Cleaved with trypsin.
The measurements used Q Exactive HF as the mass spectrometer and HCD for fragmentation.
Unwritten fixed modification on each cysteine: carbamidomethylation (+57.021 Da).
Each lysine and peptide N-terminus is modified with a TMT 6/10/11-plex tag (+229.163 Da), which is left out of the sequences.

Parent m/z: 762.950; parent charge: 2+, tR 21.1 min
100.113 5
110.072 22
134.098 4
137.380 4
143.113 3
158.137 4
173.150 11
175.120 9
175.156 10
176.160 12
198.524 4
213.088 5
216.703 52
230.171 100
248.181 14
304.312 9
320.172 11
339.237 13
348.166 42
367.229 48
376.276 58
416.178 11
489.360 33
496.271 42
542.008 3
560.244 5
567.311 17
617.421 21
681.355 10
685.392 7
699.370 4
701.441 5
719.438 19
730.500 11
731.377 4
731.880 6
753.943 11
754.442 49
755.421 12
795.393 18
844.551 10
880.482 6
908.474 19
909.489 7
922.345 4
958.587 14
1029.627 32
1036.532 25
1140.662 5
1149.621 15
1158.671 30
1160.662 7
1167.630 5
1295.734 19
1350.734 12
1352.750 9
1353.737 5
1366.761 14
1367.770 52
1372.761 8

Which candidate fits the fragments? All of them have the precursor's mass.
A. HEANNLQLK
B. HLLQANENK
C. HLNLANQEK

A, i.e. HEANNLQLK. b and y ions with a match: 16 for A, 4 for B and 4 for C.

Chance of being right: 0.99
Ion assignments:
376.276 y1
489.360 y2
617.421 y3
730.500 y4
844.551 y5
958.587 y6
1029.627 y7
1158.671 y8
367.229 b1
496.271 b2
567.311 b3
681.355 b4
795.393 b5
908.474 b6
1036.532 b7
1149.621 b8
1140.662 y8-18
339.237 a1
880.482 a6
753.943 prec-18(2+)
754.442 prec-17(2+)
110.072 imm. H
230.171 cleaved tag